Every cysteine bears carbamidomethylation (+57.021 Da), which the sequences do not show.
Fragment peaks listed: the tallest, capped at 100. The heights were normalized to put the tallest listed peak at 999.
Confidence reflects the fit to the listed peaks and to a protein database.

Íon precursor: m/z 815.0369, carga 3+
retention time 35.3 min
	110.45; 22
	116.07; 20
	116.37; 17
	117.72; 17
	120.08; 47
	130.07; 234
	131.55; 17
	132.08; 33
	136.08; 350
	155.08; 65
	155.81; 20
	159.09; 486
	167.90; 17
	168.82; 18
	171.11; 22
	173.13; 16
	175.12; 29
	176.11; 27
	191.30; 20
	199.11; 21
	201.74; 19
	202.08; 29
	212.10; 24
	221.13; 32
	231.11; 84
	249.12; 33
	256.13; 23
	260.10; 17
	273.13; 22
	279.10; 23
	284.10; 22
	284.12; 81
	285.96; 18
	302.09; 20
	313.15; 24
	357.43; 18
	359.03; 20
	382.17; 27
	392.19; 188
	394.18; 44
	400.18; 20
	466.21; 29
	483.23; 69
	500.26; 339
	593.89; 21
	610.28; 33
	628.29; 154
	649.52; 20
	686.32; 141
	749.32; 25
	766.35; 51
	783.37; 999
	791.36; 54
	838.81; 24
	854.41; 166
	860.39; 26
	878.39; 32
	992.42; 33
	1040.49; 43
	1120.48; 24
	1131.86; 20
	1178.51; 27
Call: FTYPTGGSLDYSNWAPGEPNNR
ID confidence: 90%
Modifications: none
Molecular formula: C109H151N29O36
Error: +0.5 ppm
Explained intensity: 76%
Backbone bonds with an ion: 9 of 21
Residues whose order the peaks leave open: F1-T2, Y3-T5, S8-N13, G17-E18, P19-N21
What each peak is:
120.08	imm(F)
136.08	imm(Y)
155.08	internal PG
159.09	imm(W)
171.11	internal PT-CO
175.12	y(1)
199.11	internal PT
202.08	internal SN
212.10	internal PN
221.13	a(2)
231.11	b(2)-H2O
249.12	b(2)
256.13	internal PTG
279.10	internal DY
284.12	internal PGE
313.15	internal PTGG
392.19	y(7)++
394.18	b(3)-H2O
400.18	internal PTGGS
483.23	y(4)-NH3
500.26	y(4)
610.28	b(5)
686.32	y(6)
766.35	y(7)-NH3
783.37	y(7)
854.41	y(8)
860.39	y(15)++
1040.49	y(9)

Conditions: Protein cleavage by trypsin. Mass spectrometer used: Q Exactive.